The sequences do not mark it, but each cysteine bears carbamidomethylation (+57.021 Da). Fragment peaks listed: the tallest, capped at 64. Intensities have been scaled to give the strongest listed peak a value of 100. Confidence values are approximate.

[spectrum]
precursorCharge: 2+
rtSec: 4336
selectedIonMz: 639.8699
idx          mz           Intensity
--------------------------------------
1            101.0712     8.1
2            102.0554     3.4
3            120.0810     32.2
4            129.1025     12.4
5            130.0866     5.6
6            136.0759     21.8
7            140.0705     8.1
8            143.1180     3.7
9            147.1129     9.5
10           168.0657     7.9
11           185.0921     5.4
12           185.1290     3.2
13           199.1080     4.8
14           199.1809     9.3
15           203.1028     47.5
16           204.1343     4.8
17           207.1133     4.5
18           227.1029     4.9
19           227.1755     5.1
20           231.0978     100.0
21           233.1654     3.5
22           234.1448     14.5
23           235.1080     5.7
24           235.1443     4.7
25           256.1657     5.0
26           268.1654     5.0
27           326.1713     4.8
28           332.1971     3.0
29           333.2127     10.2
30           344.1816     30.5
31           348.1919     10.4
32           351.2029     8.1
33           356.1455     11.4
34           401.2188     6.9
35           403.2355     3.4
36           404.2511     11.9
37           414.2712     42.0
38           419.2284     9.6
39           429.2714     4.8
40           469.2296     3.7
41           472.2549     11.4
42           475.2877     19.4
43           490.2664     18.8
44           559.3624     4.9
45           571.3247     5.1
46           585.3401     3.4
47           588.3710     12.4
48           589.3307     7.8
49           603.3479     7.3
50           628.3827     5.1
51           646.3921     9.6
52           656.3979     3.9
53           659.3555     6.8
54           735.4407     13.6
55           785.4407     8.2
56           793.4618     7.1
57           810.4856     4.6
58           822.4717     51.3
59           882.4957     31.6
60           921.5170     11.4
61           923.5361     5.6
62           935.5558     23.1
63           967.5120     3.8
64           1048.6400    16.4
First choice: TELLSFIAAVSK - 99%
PTMs: none
Theoretical neutral mass: 1277.7231 Da
Precursor error: +1.7 ppm
Bonds covered: 10 of 11
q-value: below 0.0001
Peak assignments: imm. E (102.0554) | imm. F (120.0810) | y1-18 (129.1025) | y1-17 (130.0866) | y1 (147.1129) | internal-IA (185.1290) | internal-LL-28 (199.1809) | a2 (203.1028) | internal-SF-28 (207.1133) | internal-LL (227.1755) | b2 (231.0978) | y2 (234.1448) | internal-SF (235.1080) | internal-IAA (256.1657) | b3-18 (326.1713) | internal-FIA (332.1971) | y3 (333.2127) | b3 (344.1816) | internal-LSF (348.1919) | internal-FIAA (403.2355) | y4 (404.2511) | internal-SFIA (419.2284) | y5 (475.2877) | y6 (588.3710) | y7 (735.4407) | y8 (822.4717) | y9 (935.5558) | y10 (1048.6400)
Looks chimeric with: KGIFLSFQIPEEIPGLK [z=3] - y4 (414.2712) | b5 (559.3624) | b6 (646.3921) | y6 (656.3979) | y7 (785.4407) | b7 (793.4618) | y8 (882.4957) | b8 (921.5170)

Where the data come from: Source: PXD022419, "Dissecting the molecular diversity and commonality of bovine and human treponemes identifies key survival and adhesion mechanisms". Conditions of this sample: organism: Treponema phagedenis; material: cell pellet. Protease: trypsin. These spectra were measured on Q Exactive.